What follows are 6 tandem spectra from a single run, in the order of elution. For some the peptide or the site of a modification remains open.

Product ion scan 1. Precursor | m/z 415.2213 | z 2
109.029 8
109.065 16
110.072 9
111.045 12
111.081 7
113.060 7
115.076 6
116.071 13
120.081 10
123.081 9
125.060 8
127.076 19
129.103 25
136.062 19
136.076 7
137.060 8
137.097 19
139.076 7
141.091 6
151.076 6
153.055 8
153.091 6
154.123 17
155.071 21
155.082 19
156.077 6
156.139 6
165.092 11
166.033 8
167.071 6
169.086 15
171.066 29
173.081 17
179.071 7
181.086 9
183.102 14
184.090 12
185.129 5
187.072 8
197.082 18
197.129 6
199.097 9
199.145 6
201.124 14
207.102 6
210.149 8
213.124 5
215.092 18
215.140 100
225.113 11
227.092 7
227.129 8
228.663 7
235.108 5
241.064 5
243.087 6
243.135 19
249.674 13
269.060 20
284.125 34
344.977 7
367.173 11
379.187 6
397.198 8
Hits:
1. KGGGGGGGGGGL-[-0.9840] (prob. 60%)
2. anything else (prob. 40%)
Fragment ions:
  199.097 b6-NH3++

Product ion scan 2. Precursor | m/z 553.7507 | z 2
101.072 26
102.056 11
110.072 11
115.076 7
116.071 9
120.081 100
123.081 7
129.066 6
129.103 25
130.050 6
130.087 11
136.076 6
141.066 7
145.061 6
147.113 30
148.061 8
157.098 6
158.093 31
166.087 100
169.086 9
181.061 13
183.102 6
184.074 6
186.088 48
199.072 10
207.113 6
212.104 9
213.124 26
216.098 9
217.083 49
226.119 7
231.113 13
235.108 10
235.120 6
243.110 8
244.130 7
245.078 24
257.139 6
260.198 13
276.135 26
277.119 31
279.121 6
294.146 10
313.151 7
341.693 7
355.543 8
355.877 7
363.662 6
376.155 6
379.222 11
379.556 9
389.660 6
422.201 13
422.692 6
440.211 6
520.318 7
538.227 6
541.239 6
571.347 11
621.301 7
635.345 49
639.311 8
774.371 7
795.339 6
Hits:
1. NAGPNTNGSQF (prob. 80%)
2. anything else (prob. 20%)
Fragment ions:
  120.081 imm. F
  166.087 y1
  186.088 b2
  277.119 y2-NH3
  158.093 a2
  101.072 imm. Q
  276.135 y2-H2O
  294.146 y2
  243.110 b3
  313.151 internal PNT
  226.119 internal AGP
  538.227 b6-NH3
  795.339 b9-H2O

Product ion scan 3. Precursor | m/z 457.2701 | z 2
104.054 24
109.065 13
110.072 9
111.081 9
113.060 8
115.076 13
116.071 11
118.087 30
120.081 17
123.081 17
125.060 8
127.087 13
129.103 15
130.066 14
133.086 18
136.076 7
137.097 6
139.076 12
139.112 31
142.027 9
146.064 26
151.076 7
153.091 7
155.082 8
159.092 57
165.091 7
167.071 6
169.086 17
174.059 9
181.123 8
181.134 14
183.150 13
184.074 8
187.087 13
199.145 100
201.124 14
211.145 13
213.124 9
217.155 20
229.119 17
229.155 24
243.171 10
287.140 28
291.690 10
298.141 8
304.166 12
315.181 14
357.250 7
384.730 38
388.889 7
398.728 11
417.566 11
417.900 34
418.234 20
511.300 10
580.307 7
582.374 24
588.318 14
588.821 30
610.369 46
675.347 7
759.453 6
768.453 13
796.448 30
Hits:
1. GPLRSVWV (prob. 60%)
2. anything else (prob. 40%)
Fragment ions:
  159.092 imm. W
  610.369 b6
  118.087 y1
  796.448 b7
  582.374 a6
  127.087 a2
  768.453 a7
  304.166 y2
  398.728 b7++
  511.300 b5
  155.082 b2
  759.453 y6

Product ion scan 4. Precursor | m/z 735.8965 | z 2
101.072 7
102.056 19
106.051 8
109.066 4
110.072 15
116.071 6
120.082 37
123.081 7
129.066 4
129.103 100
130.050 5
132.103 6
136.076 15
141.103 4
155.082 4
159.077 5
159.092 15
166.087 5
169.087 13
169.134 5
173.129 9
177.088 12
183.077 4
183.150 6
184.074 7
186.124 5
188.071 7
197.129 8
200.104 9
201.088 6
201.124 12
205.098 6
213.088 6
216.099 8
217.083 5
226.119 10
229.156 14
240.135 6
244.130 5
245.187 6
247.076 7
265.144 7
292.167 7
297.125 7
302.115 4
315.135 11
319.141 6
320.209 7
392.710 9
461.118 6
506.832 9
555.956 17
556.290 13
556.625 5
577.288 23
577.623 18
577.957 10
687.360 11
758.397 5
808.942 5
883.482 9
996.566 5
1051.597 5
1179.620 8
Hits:
1. KYPIEHGIITNW (prob. 85%)
2. anything else (prob. 15%)
PTMs: none; Explained intensity: 15%; Residues whose order the peaks leave open: K1-Y2, P3-I9
Fragment ions:
  102.056 imm. E
  136.076 imm. Y
  110.072 imm. H
  159.092 imm. W
  1179.620 y10
  292.167 b2
  205.098 y1
  319.141 y2
  1051.597 b9
  302.115 y2-NH3

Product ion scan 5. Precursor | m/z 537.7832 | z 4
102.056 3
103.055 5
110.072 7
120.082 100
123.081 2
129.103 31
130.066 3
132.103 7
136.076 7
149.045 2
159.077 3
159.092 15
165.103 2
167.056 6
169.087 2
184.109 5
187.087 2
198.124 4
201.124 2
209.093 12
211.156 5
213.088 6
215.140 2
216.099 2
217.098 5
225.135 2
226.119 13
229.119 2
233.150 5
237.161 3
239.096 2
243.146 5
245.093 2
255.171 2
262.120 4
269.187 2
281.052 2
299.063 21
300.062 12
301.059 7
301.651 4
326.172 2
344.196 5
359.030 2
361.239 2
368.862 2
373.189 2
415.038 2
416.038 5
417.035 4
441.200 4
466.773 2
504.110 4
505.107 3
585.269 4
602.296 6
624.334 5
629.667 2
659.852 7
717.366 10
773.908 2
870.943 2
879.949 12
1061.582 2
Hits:
1. FNKPDIDAWELRKGMNTL (prob. 99%)
PTMs: none; Explained intensity: 53%; Residues whose order the peaks leave open: F1-N2, P4-D5, L11-N16
Fragment ions:
  120.082 imm. F
  159.092 imm. W
  879.949 y15++
  717.366 y12++
  659.852 y11++
  132.103 y1
  602.296 b5
  213.088 internal PD
  233.150 y2
  243.146 internal NK
  624.334 y10++
  262.120 b2
  301.651 b5++
  441.200 internal PDID
  585.269 b5-NH3
  102.056 imm. E
  201.124 internal DI-CO
  466.773 y8++
  773.908 y13++
  245.093 b2-NH3
  1061.582 y9
  629.667 y16+++
  373.189 b3-NH3
  215.140 y2-H2O
  326.172 internal PDI
  216.099 internal NT
  229.119 internal DI
  870.943 y15-H2O++

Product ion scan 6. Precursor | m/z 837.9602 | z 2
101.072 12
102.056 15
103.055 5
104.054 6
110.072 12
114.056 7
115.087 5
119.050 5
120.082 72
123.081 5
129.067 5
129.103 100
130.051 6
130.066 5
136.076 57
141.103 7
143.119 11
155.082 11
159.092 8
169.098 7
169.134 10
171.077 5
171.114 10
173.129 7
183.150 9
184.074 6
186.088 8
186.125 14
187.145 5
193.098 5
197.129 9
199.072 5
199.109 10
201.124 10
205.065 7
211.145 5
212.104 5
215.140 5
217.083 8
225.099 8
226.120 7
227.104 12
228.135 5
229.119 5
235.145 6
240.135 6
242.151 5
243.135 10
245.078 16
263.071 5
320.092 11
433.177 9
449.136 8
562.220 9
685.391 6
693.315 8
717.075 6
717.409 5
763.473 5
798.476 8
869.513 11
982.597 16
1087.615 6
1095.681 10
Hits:
1. KSLQDIIAILGM[+15.9949]DEL (prob. 90%)
PTMs: oxidation on M12; Explained intensity: 17%; Residues whose order the peaks leave open: K1-I6, G11-L15
Fragment ions:
  982.597 b9
  102.056 imm. E
  101.072 imm. Q
  869.513 b8
  199.109 b2-NH3
  243.135 y2-H2O
  1095.681 b10
  562.220 y5-H2O
  693.315 y6
  798.476 b7
  104.054 imm. M
  685.391 b6

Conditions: The specimen is from Mus musculus. Experimental condition: material: brain; strain: C57BL/KS; genotype: Lepr db/+; health: lean control; time: age 15 weeks. A protease was not used on the sample before the peptides were measured. Tandem mass spectra were obtained by HCD.